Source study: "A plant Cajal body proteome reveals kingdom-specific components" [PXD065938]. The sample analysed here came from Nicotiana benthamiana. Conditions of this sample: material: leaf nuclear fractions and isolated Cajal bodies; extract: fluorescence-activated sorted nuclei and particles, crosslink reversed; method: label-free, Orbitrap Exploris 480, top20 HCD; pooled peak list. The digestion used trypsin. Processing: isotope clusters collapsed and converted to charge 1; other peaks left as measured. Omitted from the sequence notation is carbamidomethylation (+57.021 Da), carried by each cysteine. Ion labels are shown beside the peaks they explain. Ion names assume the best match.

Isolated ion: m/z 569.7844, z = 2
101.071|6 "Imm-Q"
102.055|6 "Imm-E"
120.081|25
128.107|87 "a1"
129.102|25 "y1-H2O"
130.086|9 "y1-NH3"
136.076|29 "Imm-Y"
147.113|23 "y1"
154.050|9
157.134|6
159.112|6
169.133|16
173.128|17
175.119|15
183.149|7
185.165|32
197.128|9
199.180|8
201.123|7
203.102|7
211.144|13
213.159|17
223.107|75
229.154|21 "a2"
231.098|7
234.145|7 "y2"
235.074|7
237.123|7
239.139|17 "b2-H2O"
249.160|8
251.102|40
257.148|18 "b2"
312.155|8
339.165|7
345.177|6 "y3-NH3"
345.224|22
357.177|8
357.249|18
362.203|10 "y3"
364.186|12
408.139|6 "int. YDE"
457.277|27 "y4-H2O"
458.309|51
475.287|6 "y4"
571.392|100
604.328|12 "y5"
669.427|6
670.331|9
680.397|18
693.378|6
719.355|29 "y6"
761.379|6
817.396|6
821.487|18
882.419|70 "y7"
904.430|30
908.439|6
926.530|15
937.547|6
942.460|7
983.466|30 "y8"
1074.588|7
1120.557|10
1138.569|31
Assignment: (+42.01)-LTYDEIQSK
Probability: 85%
Calculated mass: 1137.5554 Da | Precursor mass error: -1.0 ppm | Matched intensity: 37% | Bonds covered: 8 of 8 | Measured neutral mass: 1137.554 Da